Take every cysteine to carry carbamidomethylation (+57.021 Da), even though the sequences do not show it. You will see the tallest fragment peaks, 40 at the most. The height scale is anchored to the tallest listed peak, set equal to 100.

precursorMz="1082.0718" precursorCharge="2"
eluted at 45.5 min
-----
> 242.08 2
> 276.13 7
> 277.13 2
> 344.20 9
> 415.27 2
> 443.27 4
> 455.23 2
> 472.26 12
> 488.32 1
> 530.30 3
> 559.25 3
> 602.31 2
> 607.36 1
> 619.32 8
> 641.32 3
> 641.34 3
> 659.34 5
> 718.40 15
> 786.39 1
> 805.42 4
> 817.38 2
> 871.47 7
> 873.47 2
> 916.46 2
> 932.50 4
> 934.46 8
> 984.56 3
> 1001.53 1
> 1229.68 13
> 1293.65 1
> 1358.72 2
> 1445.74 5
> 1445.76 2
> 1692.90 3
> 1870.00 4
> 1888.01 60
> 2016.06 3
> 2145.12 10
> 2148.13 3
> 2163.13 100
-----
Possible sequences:
#1 FQPVFVSEPTVEDTVSILR [confident]
Chemical formula: C99H155N23O31 | Precursor error: +1.4 ppm | Explained intensity: 83% | Backbone bonds with an ion: 9 of 18 | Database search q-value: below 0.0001 | Neutral mass: 2162.129 Da
Labelled peaks: 488.32: y4, 932.50: y8, 1229.68: y11, 1358.72: y12, 1445.74: y13, 1888.01: y17, 2016.06: y18, 276.13: b2, 472.26: b4, 619.32: b5, 718.40: b6, 805.42: b7, 934.46: b8, 1870.00: y17-18, 455.23: b4-17, 916.46: b8-18, 2163.13: prec, 344.20: internal PVF, 443.27: internal PVFV, 659.34: internal PVFVSE

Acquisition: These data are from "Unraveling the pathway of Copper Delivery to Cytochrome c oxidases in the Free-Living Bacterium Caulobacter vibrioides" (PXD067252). Organism(s): Caulobacter vibrioides NA1000. Sample details: strain: NA1000; material: whole cells. Digestion enzyme: trypsin. MS/MS acquired on timsTOF Pro.